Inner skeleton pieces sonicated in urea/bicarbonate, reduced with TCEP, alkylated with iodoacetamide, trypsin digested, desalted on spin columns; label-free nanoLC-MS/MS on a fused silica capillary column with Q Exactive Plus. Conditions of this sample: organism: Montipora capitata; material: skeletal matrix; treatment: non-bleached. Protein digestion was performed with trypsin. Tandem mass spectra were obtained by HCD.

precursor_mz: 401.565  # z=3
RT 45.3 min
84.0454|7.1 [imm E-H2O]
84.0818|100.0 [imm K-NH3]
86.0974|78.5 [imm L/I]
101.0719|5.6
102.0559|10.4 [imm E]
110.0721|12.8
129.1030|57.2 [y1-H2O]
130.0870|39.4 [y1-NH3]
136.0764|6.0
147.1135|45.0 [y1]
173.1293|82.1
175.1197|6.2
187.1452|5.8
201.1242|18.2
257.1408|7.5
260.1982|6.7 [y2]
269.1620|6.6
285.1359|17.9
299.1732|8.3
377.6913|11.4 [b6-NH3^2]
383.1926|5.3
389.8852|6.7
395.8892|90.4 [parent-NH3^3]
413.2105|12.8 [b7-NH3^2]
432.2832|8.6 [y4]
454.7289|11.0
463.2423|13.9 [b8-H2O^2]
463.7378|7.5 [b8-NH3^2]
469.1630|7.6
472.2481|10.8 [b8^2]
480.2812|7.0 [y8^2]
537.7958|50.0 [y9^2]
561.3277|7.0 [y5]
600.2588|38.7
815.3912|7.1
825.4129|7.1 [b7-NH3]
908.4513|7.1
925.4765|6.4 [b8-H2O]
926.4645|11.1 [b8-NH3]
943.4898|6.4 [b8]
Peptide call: KDRELEATIK
Est. probability: 0.99
Modifications: none
Cleavages seen: 6 of 9
Measured neutral mass: 1201.673 Da
Order not shown by the fragments: R3-L5, A7-T8